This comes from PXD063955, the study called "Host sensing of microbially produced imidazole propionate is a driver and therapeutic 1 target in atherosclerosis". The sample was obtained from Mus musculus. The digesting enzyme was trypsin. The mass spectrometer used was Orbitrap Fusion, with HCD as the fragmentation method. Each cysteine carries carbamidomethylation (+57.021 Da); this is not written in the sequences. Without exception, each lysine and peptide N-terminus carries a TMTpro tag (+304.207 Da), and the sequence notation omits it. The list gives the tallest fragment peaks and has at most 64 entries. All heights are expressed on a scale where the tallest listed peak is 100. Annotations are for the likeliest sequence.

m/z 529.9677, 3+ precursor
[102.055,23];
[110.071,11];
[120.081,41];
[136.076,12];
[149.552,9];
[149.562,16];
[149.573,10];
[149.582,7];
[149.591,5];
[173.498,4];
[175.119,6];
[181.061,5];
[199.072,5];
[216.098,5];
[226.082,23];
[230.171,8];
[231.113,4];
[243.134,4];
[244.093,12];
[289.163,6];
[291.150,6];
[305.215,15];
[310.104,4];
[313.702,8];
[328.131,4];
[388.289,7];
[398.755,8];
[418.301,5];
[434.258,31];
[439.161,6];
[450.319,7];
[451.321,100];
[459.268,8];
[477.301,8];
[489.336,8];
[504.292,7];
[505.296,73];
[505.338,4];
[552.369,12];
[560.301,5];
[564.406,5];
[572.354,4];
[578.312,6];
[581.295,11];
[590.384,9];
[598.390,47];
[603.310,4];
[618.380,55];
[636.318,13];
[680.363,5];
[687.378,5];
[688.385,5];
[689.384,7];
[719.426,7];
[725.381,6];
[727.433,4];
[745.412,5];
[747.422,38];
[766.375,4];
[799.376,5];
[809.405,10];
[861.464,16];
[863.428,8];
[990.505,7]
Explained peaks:
- 451.321: y1
- 598.390: y2
- 727.433: y3
- 434.258: b1
- 505.296: b2
- 618.380: b3
- 747.422: b4
- 861.464: b5
- 990.505: b6
- 477.301: a2
- 590.384: a3
- 719.426: a4
- 216.098: int. EN-CO
- 226.082: int. EN-H2O
- 243.134: int. LE
- 244.093: int. EN
- 102.055: Imm-E
- 120.081: Imm-F
- 305.215: tag ion
Call: EALENEFK, probability 99%
Mods: only the fixed ones
Elemental formula: C59[13C]14H116N12[15N]4O22
Mass error: +0.7 ppm
Explained intensity: 62%
Backbone bonds with an ion: 7 of 7
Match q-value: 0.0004